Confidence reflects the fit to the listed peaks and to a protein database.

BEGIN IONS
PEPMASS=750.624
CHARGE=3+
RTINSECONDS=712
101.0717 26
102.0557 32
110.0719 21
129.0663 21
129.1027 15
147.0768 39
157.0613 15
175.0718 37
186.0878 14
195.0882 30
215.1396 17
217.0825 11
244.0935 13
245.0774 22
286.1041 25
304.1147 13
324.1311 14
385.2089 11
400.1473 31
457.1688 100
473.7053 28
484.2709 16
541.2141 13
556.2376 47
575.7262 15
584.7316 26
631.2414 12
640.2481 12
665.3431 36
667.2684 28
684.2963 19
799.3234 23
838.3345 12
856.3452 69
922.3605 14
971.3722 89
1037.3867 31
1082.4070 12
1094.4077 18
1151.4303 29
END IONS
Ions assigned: 400.1473 (y3) | 457.1688 (y4) | 556.2376 (y5) | 684.2963 (y6) | 799.3234 (y7) | 856.3452 (y8) | 971.3722 (y9) | 175.0718 (b2) | 304.1147 (b3) | 922.3605 (b8) | 1037.3867 (b9) | 1094.4077 (b10) | 1151.4303 (b11) | 640.2481 (b12 2+) | 245.0774 (y2-H2O) | 667.2684 (y6-NH3) | 838.3345 (y8-H2O) | 1082.4070 (y10-NH3) | 541.2141 (y10-H2O 2+) | 157.0613 (b2-H2O) | 286.1041 (b3-H2O) | 631.2414 (b12-H2O 2+) | 147.0768 (a2) | 186.0878 (GQ internal) | 195.0882 (GH internal) | 217.0825 (SE internal) | 244.0935 (QD internal) | 324.1311 (GHE internal) | 101.0717 (imm. Q) | 102.0557 (imm. E) | 110.0719 (imm. H)
Peptide: SSEM[+15.9949]ARDEDGGQDGDQVGHED
Estimated probability: 99%
Mods: oxidation on M4; Calculated monoisotopic mass: 2248.8411 Da; Matched intensity: 82%; Bond coverage: 13 of 20; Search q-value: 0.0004; Measured neutral mass: 2248.850 Da; Stretches of unproven order: M4-E8, H19-D21

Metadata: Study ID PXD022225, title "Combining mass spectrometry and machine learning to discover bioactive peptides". The biological source of the sample is Mus musculus. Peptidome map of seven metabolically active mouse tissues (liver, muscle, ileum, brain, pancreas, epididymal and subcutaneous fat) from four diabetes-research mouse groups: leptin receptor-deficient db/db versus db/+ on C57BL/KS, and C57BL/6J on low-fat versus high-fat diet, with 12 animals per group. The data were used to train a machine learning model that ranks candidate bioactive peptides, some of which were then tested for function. Sample conditions: material: brain; strain: C57BL/KS; genotype: Lepr db/+; health: lean control; time: age 15 weeks. A protease was not used on the sample before the peptides were measured. Tandem mass spectra were obtained by HCD.